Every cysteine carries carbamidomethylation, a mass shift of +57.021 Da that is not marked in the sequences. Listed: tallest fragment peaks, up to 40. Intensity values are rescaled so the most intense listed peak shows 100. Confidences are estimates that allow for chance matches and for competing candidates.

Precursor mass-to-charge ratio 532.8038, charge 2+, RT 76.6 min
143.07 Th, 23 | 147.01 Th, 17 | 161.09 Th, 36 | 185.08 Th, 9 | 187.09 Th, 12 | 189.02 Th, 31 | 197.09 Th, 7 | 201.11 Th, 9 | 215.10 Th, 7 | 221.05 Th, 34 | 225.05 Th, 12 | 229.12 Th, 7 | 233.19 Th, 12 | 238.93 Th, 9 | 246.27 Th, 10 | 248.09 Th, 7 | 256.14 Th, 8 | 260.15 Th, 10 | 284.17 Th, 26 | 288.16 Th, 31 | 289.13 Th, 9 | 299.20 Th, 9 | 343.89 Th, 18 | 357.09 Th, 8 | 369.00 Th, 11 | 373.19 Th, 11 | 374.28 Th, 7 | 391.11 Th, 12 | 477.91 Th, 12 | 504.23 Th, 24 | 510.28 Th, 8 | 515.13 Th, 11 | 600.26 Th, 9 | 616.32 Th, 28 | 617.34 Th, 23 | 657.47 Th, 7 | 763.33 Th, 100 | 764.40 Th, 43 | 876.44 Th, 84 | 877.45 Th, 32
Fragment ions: y1 at 147.01 | y2 at 260.15 | y3 at 373.19 | y5 at 616.32 | y6 at 763.33 | y7 at 876.44 | b2 at 189.02 | b3-H2O at 284.17 | a2 at 161.09 | y6 iso1 at 764.40 | y7 iso1 at 877.45
Proposed peptide: STLFNELLK
Probability: 99%
Molecular formula: C49H81N11O15
Calculated mass: 1063.5914 Da
Precursor mass error: +1.6 ppm
Share of listed intensity explained: 53%
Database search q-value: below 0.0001
Protein: GTPase HflX (hflX, D6GQG8)
Protein's organism: Filifactor alocis
Observed mass: 1063.593 Da
Residues the ladder does not order: S1-T2, N5-E6

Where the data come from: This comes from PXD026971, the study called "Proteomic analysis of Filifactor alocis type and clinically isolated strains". This sample is of Filifactor alocis origin. Recorded for this sample: material: cells; medium: fastidious anaerobe agar; time: 3 days; extract: tryptic digest (PreOmics iST). Protein cleavage by trypsin. Fragmentation by HCD; spectra measured on Orbitrap Fusion. Fragments were measured at unit resolution, so match them within 0.5 m/z.